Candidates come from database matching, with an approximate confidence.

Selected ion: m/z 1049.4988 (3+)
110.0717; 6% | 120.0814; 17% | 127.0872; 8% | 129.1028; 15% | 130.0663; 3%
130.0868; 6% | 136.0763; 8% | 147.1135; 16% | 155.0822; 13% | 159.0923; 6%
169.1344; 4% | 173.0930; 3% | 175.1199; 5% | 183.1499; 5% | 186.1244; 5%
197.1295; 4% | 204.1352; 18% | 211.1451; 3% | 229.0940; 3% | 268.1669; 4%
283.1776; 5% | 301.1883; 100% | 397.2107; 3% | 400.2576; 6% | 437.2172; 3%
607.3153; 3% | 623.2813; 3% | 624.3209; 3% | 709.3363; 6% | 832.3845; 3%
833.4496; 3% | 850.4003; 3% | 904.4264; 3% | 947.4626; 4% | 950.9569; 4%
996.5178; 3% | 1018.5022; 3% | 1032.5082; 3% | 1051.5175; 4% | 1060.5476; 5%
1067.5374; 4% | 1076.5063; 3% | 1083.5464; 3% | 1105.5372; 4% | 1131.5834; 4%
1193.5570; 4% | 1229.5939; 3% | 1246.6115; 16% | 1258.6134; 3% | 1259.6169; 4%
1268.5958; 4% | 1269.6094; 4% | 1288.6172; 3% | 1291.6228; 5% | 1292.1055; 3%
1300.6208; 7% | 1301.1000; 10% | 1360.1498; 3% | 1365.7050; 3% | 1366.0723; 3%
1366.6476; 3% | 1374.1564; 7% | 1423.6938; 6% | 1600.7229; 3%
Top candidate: none found
Observed mass: 3145.475 Da

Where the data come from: Proteins were subjected to digestion with trypsin. Fragmented by HCD.